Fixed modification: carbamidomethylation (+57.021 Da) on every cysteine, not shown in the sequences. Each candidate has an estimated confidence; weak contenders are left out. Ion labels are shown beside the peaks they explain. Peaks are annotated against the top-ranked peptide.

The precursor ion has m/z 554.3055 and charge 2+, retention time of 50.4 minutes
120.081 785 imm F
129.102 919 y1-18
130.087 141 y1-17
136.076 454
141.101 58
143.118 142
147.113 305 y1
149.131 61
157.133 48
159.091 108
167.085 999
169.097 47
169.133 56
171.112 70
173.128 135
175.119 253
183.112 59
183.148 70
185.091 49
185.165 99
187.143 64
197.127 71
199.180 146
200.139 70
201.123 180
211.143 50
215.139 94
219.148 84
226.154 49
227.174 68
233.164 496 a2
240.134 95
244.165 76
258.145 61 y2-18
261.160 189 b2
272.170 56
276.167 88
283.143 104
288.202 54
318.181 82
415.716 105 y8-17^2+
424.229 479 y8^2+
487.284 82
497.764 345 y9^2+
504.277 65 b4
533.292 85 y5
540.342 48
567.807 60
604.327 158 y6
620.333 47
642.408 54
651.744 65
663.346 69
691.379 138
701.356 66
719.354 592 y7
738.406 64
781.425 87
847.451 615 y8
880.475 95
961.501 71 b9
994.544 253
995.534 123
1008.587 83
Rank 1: LFKDAASVEK - 99%
Modified residues: none; Theoretical neutral mass: 1106.5972 Da; Precursor error: -0.7 ppm; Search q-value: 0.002; Neutral mass: 1106.596 Da; Termini: one end was not made by the enzyme

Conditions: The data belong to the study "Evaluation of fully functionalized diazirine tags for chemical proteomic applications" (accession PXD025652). The biological source of the sample is Homo sapiens. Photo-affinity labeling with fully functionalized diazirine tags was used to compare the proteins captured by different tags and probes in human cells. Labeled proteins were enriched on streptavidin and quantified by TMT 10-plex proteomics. Protease used: trypsin. Spectra from Orbitrap Fusion Lumos, fragmentation method HCD.